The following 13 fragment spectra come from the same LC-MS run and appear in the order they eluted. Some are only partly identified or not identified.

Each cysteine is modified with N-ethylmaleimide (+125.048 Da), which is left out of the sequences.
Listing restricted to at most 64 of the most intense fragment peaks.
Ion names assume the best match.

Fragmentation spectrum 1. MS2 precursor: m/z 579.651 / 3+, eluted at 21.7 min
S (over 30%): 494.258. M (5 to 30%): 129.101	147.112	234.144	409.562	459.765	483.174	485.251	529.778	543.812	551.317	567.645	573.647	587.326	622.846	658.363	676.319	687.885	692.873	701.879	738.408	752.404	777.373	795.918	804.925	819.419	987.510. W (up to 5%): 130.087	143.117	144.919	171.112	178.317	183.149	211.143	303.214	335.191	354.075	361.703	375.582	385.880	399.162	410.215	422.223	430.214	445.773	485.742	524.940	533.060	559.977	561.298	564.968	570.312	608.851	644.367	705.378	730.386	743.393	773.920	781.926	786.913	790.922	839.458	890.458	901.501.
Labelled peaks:
  129.101 y1-18
  130.087 y1-17
  147.112 y1
  234.144 y2
  335.191 y3
  361.703 b7^2+
  410.215 y9^2+
  422.223 y4
  459.765 b9^2+
  543.812 b11^2+
  573.647 prec-18^3+
  587.326 b12^2+
  622.846 b13^2+
  658.363 b14^2+
  692.873 b15-18^2+
  701.879 b15^2+
  705.378 b7-17
  743.393 b16-18^2+
  752.404 b16^2+
  786.913 b17-18^2+
  790.922 y17^2+
  795.918 b17^2+
  819.419 y9
  901.501 b9-17
Assignment: RGPRPSAPVPASAASTSK (confident)

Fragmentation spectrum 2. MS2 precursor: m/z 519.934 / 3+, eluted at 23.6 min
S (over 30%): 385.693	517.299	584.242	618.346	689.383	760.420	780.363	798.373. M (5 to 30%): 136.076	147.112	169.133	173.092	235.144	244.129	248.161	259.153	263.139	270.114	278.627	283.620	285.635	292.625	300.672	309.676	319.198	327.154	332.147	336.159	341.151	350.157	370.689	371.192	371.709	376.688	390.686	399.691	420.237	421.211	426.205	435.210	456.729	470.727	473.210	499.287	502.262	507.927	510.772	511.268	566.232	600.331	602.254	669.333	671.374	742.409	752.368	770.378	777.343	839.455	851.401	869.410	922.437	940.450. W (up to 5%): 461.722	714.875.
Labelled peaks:
  147.112 y1
  173.092 int AT
  244.129 int AAT
  248.161 y2
  259.153 y5^2+
  292.625 b6-18^2+
  300.672 y6-18^2+
  309.676 y6^2+
  319.198 y3
  341.151 b7-18^2+
  350.157 b7^2+
  371.192 int ATPT
  371.709 y8-18^2+
  390.686 b8-18^2+
  399.691 b8^2+
  426.205 b9-18^2+
  435.210 b9^2+
  461.722 b10-18^2+
  470.727 b10^2+
  499.287 y5-18
  517.299 y5
  584.242 b6-18
  600.331 y6-18
  602.254 b6
  618.346 y6
  671.374 y7-18
  689.383 y7
  714.875 y15^2+
  742.409 y8-18
  760.420 y8
  770.378 a8
  780.363 b8-18
  798.373 b8
  851.401 b9-18
  869.410 b9
  922.437 b10-18
  940.450 b10
Assignment: EDGRGSPVAATPTATK (confident)

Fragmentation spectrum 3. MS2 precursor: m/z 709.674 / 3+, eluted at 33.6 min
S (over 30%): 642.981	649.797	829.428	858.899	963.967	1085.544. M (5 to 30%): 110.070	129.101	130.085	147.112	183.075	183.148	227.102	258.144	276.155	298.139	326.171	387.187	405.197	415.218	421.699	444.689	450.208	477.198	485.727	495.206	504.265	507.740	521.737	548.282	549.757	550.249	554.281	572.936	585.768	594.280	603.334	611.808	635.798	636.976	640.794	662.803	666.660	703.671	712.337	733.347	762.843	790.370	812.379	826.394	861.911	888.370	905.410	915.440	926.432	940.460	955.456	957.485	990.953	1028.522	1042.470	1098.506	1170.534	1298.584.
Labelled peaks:
  110.070 H immonium
  129.101 y1-18
  130.085 y1-17
  147.112 y1
  183.075 b2-18
  227.102 int PE
  258.144 y2-18
  276.155 y2
  298.139 b3
  326.171 int PEV
  387.187 y3-18
  405.197 y3
  415.218 y7^2+
  504.265 y4
  521.737 b9^2+
  548.282 b5
  550.249 b10^2+
  554.281 int PEVVE
  585.768 b11^2+
  603.334 y5
  611.808 y11^2+
  640.794 b12-18^2+
  642.981 y17^3+
  649.797 b12^2+
  666.660 y18^3+
  703.671 prec-18^3+
  733.347 y13^2+
  762.843 b14^2+
  790.370 y14^2+
  812.379 b15^2+
  829.428 y7
  858.899 y15^2+
  861.911 b16^2+
  905.410 b8
  915.440 y16^2+
  926.432 b17^2+
  940.460 y8-17
  955.456 y17-17^2+
  957.485 y8
  963.967 y17^2+
  990.953 b18^2+
  1028.522 y9
  1042.470 b9
  1085.544 y10
  1170.534 b11
  1298.584 b12
Assignment: [+42.0106]-SAPLHNNEHGAQPEVVEEK (confident)

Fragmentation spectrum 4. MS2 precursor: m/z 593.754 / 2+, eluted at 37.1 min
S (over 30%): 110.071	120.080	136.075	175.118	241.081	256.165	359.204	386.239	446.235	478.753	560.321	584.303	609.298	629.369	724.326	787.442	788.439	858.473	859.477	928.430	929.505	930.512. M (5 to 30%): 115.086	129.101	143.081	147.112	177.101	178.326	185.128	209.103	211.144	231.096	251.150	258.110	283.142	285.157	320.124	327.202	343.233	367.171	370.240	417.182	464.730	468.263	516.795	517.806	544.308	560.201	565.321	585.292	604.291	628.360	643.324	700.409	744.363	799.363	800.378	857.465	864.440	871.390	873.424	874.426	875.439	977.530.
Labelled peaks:
  120.080 F immonium
  136.075 Y immonium
  175.118 y1
  231.096 a2
  241.081 b2-18
  320.124 int GFD
  359.204 y3
  446.235 y4
  560.201 b5-18
  609.298 y5
  724.326 y6
  871.390 y7
Assignment: EEGFDYSPSR (confident)

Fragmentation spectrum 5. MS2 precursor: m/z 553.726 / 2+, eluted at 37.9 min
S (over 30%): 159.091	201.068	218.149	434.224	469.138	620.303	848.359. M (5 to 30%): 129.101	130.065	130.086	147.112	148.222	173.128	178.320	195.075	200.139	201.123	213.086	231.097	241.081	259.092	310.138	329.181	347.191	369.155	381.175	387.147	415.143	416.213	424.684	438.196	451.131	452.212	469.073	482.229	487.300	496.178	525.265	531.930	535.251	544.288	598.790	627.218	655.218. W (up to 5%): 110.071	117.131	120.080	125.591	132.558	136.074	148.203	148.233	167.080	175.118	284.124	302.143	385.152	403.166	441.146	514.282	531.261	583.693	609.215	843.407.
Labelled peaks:
  129.101 y1-18
  130.086 y1-17
  147.112 y1
  159.091 W immonium
  200.139 y2-18
  201.123 y2-17
  218.149 y2
  231.097 a2
  241.081 b2-18
  259.092 b2
  302.143 y5-17^2+
  329.181 y3-18
  347.191 y3
  387.147 int CW-28
  415.143 int CW
  416.213 y4-18
  424.684 y6^2+
  434.224 y4
  469.138 b3-18
  620.303 y5
  655.218 b4-18
  848.359 y6
Assignment: EECWSEAK (confident)

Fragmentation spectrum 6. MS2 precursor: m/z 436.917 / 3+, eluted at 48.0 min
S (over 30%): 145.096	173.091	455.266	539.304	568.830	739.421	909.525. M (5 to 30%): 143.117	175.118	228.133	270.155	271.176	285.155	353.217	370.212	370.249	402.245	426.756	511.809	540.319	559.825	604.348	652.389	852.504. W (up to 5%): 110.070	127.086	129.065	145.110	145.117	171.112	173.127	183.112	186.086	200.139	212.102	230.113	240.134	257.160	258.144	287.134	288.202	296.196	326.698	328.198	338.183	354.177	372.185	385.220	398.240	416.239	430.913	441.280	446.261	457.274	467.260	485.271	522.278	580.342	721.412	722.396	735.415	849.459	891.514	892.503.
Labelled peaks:
  110.070 H immonium
  129.065 int AG
  143.117 int GI-28
  145.096 a2
  171.112 int GI
  173.091 b2
  175.118 y1
  186.086 int AGG
  200.139 int NI-28
  212.102 b3-18
  228.133 int NI
  230.113 b3
  240.134 int GLS-18
  258.144 int GLS
  270.155 y4^2+
  271.176 y2-17
  285.155 int GGIG
  287.134 b4
  288.202 y2
  326.698 y5^2+
  338.183 int SIH
  370.212 y6^2+
  385.220 y3-17
  402.245 y3
  426.756 y7^2+
  430.913 prec-18^3+
  446.261 y8-18^2+
  455.266 y8^2+
  511.809 y9^2+
  522.278 y4-17
  539.304 y4
  540.319 y10^2+
  559.825 y11-18^2+
  568.830 y11^2+
  604.348 y12^2+
  652.389 y5
  721.412 y6-18
  722.396 y6-17
  739.421 y6
  852.504 y7
  891.514 y8-18
  892.503 y8-17
  909.525 y8
Assignment: TAGGIGLSIHNIR (confident)

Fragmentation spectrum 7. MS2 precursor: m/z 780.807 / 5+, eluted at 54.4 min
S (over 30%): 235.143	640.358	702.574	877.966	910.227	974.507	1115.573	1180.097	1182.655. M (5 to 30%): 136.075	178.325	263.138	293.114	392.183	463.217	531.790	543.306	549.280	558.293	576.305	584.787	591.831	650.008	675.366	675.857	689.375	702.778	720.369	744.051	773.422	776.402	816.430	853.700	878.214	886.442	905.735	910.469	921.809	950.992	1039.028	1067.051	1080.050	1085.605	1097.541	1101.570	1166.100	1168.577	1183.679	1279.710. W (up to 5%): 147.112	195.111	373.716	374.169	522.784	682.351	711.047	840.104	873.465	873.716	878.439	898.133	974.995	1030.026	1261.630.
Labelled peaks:
  136.075 Y immonium
  147.112 y1
  195.111 int PP
  235.143 a2
  263.138 b2
  293.114 int YE
  374.169 b3-18
  392.183 b3
  543.306 y10^2+
  591.831 y11^2+
  640.358 y12^2+
  650.008 y19^3+
  702.574 y34^5+
  702.778 y34^5+ isotope
  773.422 y7
  816.430 y23^3+
  840.104 y24^3+
  898.133 y26^3+
  921.809 y27^3+
  974.507 y19^2+
  1085.605 y10
  1182.655 y11
  1279.710 y12
Assignment: VYEPPVRQPAASSAPFVRPSSDPNAPPPSKPPTMSLK (fairly confident)

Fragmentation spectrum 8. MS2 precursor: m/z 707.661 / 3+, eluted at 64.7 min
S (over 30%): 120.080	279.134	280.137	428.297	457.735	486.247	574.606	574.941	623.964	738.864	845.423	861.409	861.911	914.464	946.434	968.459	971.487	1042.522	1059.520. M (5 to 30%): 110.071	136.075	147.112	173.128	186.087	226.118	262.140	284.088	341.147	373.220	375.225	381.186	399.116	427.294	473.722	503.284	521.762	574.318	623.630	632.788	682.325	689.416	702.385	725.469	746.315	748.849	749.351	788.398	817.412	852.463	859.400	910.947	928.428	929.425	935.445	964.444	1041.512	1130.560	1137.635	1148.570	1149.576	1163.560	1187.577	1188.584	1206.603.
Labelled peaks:
  186.087 b2
  284.088 b3-17
  632.788 y11^2+
  682.325 y12^2+
  738.864 y13^2+
  788.398 y14^2+
  845.423 y15^2+
  910.947 y16^2+
  968.459 y17^2+
Assignment: GQDMNVLVMDVEGTDGRER (fairly confident)
Likely co-fragmented peptide: EGDDPLHISIAGPDQAQIDK (3+, m/z 707.01): y2 262.140, y3 375.225, y4 503.284, y6 702.385, y7 817.412, y8 914.464, b9 964.444, y9 971.487, y10 1042.522, b11 1148.570

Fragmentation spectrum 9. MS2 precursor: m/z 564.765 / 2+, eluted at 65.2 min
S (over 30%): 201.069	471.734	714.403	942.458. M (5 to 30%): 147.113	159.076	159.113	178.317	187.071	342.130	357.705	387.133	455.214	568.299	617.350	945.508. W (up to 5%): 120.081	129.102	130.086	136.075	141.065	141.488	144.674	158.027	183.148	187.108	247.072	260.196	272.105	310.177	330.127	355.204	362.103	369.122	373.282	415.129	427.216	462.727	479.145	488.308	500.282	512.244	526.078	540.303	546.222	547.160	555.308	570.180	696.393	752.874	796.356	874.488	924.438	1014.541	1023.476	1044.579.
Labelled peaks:
  129.102 y1-18
  130.086 y1-17
  147.113 y1
  159.076 a2
  187.071 b2
  260.196 y2
  342.130 int PED
  357.705 y6^2+
  373.282 y3
  387.133 a3
  415.129 b3
  455.214 int PEDL
  462.727 y7-18^2+
  471.734 y7^2+
  488.308 y4
  568.299 int PEDLL
  617.350 y5
  696.393 y6-18
  714.403 y6
  942.458 y7
Assignment: DACPEDLLK (confident)

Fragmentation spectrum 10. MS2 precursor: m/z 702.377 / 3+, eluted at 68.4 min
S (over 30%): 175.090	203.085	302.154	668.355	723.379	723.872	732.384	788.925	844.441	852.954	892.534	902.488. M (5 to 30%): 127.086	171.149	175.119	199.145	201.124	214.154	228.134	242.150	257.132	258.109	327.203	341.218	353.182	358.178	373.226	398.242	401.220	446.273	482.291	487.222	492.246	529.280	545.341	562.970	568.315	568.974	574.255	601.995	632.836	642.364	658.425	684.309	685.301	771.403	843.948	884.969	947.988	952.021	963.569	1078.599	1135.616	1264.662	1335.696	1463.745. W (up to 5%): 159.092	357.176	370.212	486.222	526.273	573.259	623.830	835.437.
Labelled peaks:
  171.149 int VV-28
  175.090 a2
  175.119 y1
  199.145 int VV
  201.124 int SL
  203.085 b2
  214.154 int QI-28
  228.134 int VQ
  242.150 int QI
  258.109 int AEG
  302.154 b3
  327.203 int VVQ
  341.218 int VQI
  373.226 a4
  398.242 y7^2+
  401.220 b4
  446.273 y4
  482.291 y9^2+
  529.280 b5
  545.341 y5
  568.315 y11^2+
  601.995 y17^3+
  623.830 y12-18^2+
  632.836 y12^2+
  642.364 b6
  658.425 y6
  668.355 y13^2+
  723.379 y14-18^2+
  723.872 y14-17^2+
  732.384 y14^2+
  788.925 y15^2+
  843.948 y16-18^2+
  844.441 y16-17^2+
  852.954 y16^2+
  892.534 y8
  902.488 y17^2+
  952.021 y18^2+
  963.569 y9
  1078.599 y10
  1135.616 y11
  1264.662 y12
  1335.696 y13
  1463.745 y14
Assignment: AMVVQIQAEGDAPHLVSLAR (confident)

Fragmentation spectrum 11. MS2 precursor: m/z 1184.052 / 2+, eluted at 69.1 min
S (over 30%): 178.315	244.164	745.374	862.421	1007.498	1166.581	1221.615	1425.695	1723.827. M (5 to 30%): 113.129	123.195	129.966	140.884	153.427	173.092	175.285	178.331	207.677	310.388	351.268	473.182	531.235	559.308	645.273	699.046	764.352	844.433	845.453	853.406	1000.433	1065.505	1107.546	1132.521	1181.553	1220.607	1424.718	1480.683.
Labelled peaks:
  173.092 b2
  244.164 y2
  559.308 y5
  645.273 b6
  745.374 y7
  844.433 y8
  853.406 y17-17^2+
  1000.433 b10
  1007.498 y9
  1220.607 y12
  1424.718 y14
Assignment: TAIDEDPSNGFGGVYVGEVTDPK (fairly confident)

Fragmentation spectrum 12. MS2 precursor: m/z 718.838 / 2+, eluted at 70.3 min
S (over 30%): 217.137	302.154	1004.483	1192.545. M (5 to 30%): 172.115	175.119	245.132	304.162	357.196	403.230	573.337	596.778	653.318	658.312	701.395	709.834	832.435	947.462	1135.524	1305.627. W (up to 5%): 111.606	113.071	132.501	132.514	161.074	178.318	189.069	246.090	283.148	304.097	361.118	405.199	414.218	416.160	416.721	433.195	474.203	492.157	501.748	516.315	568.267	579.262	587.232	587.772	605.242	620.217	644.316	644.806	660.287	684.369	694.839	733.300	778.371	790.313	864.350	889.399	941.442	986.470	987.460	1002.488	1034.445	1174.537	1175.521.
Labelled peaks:
  161.074 int GM-28
  175.119 y1
  189.069 int GM
  217.137 a2
  245.132 b2
  246.090 int GMG
  302.154 b3
  304.097 int MGD
  304.162 y2
  361.118 int GMGD
  403.230 y3
  405.199 a4
  416.721 y7^2+
  433.195 b4
  516.315 y4
  568.267 y10^2+
  573.337 y5
  587.232 b6-18
  587.772 y11-18^2+
  596.778 y11^2+
  605.242 b6
  644.316 y12-18^2+
  644.806 y12-17^2+
  653.318 y12^2+
  684.369 y6-17
  701.395 y6
  709.834 prec-18^2+
  832.435 y7
  864.350 b8
  947.462 y8
  986.470 y9-18
  987.460 y9-17
  1004.483 y9
  1034.445 b10
  1135.524 y10
  1174.537 y11-18
  1175.521 y11-17
  1192.545 y11
  1305.627 y12
Assignment: MLGMGDMQGLVER (confident)

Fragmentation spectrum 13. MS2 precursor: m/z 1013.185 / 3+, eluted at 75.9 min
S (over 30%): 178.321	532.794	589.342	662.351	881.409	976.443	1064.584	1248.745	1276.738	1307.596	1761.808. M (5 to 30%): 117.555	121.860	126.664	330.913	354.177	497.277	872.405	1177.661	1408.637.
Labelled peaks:
  354.177 int PAGQ
  497.277 b11^2+
  532.794 b12^2+
  589.342 b13^2+
  872.405 y16-18^2+
  881.409 y16^2+
  976.443 y8
  1064.584 b12
  1177.661 b13
  1248.745 a14
  1276.738 b14
  1307.596 y11
  1408.637 y12
  1761.808 y16
Assignment: ASLRGPAPSVGALVPAGQTPSFPDEVTEMR (tentative)

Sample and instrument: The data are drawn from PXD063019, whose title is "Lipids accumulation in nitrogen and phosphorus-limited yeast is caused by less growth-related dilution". The study's record names Yarrowia lipolytica and Rhodotorula toruloides. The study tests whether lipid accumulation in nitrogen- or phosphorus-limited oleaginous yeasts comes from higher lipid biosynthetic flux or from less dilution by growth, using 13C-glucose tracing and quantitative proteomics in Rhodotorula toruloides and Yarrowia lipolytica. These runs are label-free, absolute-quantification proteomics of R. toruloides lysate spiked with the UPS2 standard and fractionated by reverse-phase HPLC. Experimental condition: strain: IFO0880; material: cells; method: label-free data-dependent acquisition, Orbitrap Fusion Lumos. The proteins had been digested by trypsin. The fragmentation method was HCD.